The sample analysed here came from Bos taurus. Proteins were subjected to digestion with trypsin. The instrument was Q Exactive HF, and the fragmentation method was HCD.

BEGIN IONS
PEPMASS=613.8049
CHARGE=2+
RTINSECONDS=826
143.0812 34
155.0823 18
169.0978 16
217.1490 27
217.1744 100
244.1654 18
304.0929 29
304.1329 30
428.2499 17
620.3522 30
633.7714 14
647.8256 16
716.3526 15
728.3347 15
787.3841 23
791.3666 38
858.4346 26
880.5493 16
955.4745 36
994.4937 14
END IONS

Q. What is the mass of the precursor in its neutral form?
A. Multiplying (m/z − 1.00728) by 2 gives a neutral mass of 1225.595 Da.

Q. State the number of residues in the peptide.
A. The peptide has 13 residues.

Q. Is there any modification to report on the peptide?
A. No.

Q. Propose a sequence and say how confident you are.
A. AAEPAADTGAQPK [secure]

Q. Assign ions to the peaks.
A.
  955.4745 y10
  143.0812 b2
  858.4346 y9
  787.3841 y8
  244.1654 y2
  716.3526 y7